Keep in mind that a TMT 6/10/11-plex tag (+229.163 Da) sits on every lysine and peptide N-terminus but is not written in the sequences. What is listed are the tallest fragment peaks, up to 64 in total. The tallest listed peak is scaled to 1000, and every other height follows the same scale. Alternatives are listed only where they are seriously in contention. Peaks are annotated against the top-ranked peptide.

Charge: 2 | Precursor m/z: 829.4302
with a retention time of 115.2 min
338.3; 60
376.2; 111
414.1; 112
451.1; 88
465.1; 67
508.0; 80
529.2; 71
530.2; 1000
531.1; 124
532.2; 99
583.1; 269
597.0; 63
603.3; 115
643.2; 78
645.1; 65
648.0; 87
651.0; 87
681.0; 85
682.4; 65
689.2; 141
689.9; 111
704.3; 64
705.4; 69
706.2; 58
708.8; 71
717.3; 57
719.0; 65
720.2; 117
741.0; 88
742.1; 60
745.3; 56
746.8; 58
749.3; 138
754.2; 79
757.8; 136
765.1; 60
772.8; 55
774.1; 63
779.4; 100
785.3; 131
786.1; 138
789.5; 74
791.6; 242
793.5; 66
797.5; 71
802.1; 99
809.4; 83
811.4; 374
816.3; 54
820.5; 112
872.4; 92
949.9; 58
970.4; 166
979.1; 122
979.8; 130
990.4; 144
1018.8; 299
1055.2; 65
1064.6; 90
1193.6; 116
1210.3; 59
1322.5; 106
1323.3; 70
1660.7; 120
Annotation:
- y4, 465.1
- b3 +LFI, 603.3
- b5 +GG, 717.3
- b8 +LSF, 1064.6
- b9 +E, 1193.6
- precursor-H2O^2, 820.5
ID: LFIGGLSFETTDE
Confidence in the match: 0.50
Neutral mass: 1656.846 Da

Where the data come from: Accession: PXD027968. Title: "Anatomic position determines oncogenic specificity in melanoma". Taxon: Homo sapiens. Experimental condition: strain: WM3918; material: melanoma cells; genotype: CRKL overexpression; extract: anti-V5 immunoprecipitation; multiplexed groups: V5-tagged CRKL bait (6 replicates) and untagged CRKL control (5 replicates). Proteins were proteolysed with trypsin. The peptide ions were fragmented by CID; the mass spectrometer was Orbitrap Fusion Lumos. Fragment m/z values are accurate only to about 0.5.